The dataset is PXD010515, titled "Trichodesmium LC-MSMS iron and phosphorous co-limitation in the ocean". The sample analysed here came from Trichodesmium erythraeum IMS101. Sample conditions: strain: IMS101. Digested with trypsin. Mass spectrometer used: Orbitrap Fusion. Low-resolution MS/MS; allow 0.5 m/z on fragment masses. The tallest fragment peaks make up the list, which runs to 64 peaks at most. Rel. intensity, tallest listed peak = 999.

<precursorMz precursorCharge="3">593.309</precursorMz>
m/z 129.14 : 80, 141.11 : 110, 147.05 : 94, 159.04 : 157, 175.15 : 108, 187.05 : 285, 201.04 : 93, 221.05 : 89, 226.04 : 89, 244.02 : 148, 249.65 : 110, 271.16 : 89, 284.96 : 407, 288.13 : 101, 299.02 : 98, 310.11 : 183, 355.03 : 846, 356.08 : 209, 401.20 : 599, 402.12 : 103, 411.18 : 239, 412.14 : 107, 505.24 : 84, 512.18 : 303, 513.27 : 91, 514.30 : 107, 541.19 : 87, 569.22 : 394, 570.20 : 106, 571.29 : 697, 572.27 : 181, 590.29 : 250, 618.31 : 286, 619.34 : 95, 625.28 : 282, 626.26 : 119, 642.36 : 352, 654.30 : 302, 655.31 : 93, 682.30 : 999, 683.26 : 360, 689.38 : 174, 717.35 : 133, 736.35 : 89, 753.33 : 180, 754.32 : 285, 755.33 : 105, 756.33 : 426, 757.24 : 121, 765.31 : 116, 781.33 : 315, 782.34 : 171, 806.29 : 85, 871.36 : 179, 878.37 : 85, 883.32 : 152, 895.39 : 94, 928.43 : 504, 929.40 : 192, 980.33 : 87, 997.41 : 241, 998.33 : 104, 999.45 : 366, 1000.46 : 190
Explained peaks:
ion	m/z
b6	682.30
b3	401.20
b5++	284.96
b5	569.22
b6 isotope	683.26
b7	781.33
y4	512.18
a6	654.30
y6	754.32
y5	625.28
y8	997.41
y3	411.18
y2	310.11
y12++	689.38
b7 isotope	782.34
y7	883.32
y5 isotope	626.26
b4++	249.65
b5 isotope	570.20
y6 isotope	755.33
y8 isotope	998.33
b3 isotope	402.12
y1	147.05
b8	895.39
b3++	201.04
y4 isotope	513.27
y6-H2O	736.35
a2	226.04
a5	541.19
Candidates:
#1 RPM[+15.9949]PALVNEELTTYK: 99%
PTMs: oxidation on M3; Elemental formula: C78H128N20O25S; Calculated mass: 1776.9080 Da; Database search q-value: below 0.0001; Source protein: DUF1838 domain-containing protein (Tery_1992, Q113T1); Residues: 112-126; Protein's organism: Trichodesmium erythraeum; Observed mass: 1776.905 Da